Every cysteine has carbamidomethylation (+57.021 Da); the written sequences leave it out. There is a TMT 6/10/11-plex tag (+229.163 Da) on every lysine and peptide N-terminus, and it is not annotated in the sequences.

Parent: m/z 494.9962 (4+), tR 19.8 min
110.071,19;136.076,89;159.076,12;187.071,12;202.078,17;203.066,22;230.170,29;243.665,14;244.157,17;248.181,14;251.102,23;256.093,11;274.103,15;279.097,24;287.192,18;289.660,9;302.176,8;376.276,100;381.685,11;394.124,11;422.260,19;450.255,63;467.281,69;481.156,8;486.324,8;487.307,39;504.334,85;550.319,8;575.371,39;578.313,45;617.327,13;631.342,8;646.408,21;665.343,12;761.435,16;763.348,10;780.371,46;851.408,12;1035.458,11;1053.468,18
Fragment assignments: immonium Y 136.08, internal-AS 159.08, internal-DA 187.07, internal-SD 203.07, cleaved tag 230.17, y2-NH3++ 244.16, internal-DY-CO 251.10, internal-SDA-H2O 256.09, internal-SDA 274.10, internal-DY 279.10, b1 287.19, y1 376.28, internal-DYD 394.12, a2 422.26, b2 450.26, internal-SDYD 481.16, y2-H2O 486.32, y2-NH3 487.31, y2 504.33, a3 550.32, y3 575.37, b3 578.31, y4 646.41, b4 665.34, y5 761.44, b5-NH3 763.35, b5 780.37, b6 851.41, b8-H2O 1035.46, b8 1053.47
Rank 1: GYQSDASDYDAAQK
Confidence in the match: firm
Modified residues: only the fixed ones
Elemental formula: C79[13C]8H131N19[15N]2O31
Calculated monoisotopic mass: 1975.9529 Da
Intensity explained: 82%
Backbone bonds with an ion: 12 of 13
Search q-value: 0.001
Residues whose order the peaks leave open: S7-D8

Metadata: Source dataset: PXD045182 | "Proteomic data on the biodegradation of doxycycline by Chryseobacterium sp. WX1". The material is from Chryseobacterium sp. P567. Sample details: strain: WX1; material: cells; time: 24 h; medium: doxycycline degradation medium. Proteolytic enzyme: trypsin. Spectra from Orbitrap Exploris 480, fragmentation method HCD.